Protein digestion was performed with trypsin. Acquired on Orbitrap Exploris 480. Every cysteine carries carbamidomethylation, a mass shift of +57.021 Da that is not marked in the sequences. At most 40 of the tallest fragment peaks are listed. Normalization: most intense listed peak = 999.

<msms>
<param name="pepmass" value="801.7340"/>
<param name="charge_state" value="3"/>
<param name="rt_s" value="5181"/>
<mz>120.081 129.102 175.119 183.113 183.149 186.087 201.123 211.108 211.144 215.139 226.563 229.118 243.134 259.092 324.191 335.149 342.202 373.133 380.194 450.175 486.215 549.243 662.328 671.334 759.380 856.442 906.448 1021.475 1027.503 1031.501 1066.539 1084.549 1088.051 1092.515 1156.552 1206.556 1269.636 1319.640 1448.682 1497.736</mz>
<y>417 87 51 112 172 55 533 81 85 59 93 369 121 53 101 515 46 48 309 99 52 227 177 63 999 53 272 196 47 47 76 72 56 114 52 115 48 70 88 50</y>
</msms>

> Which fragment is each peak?
175.12 → y1 +R
335.15 → y2 +C
450.18 → y3 +D
549.24 → y4 +V
662.33 → y5 +I
759.38 → y6 +P
380.19 → y6^2+
906.45 → y7 +F
1021.48 → y8 +D
1092.52 → y9 +A
1206.56 → y10 +N
1319.64 → y11 +L
1448.68 → y12 +E
1031.50 → y17^2+
229.12 → b2 +EV
342.20 → b3 +I
1084.55 → b9
1497.74 → b13
211.11 → b2-18
324.19 → b3-18
1066.54 → b9-18
201.12 → a2
183.15 → int PI-28
186.09 → int NA
211.14 → int PI
215.14 → int IE-28
243.13 → int IE
259.09 → int EE
373.13 → int EEN
486.22 → int IEEN
120.08 → imm. F

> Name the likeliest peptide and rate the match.
EVIEENLKELNADFPIVDCR
Probability: 0.99

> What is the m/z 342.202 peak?
The ion observed at m/z 342.202 is b3. It represents the first 3 residues (EVI), charge 1+.

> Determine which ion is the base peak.
Ion y6 is the peak at m/z 759.380: the last 6 residues (PIVDCR), charge 1+.

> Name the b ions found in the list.
b2, b3, b9 and b13.

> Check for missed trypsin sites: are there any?
Missed sites: 1, after K8.